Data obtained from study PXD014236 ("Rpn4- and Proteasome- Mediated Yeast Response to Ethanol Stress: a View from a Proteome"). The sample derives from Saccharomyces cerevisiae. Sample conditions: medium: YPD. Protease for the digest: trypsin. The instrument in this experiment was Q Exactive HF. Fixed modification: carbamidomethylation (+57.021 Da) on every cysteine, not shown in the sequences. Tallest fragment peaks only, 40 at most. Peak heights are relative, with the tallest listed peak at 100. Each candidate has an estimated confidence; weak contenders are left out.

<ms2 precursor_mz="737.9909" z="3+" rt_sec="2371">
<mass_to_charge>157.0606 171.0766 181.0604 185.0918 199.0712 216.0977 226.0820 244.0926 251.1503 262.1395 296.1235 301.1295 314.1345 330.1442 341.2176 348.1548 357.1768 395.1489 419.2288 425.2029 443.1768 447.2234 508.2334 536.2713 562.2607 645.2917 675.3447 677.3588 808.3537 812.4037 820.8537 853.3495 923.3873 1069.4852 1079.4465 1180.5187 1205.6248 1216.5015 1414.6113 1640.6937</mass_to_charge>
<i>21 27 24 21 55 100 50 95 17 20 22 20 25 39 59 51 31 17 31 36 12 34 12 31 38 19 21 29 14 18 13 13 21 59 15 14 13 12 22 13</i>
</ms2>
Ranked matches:
1. NEITNPESEEPCHLHYDK	99%
Modifications: only the fixed ones
Formula: C93H138N26O35S
Monoisotopic mass: 2210.9539 Da
Share of listed intensity explained: 58%
Cleavages seen: 10 of 17
Observed mass: 2210.951 Da
Residues whose order the peaks leave open: N1-E2, T4-N5, P6-E7, S8-E10, P11-C12, D17-K18
Matched peaks:
y2	262.1395
y3	425.2029
y4	562.2607
y5	675.3447
y6	812.4037
y8	1069.4852
y11	1414.6113
y13	1640.6937
y13 2+	820.8537
b2	244.0926
b3	357.1768
y9-H2O	1180.5187
b2-H2O	226.0820
a2	216.0977
HL internal	251.1503
PES-H2O internal	296.1235
HY internal	301.1295
PES internal	314.1345
PCH internal	395.1489
PESE internal	443.1768
PCHL internal	508.2334
PCHLH internal	645.2917
PCHLHY internal	808.3537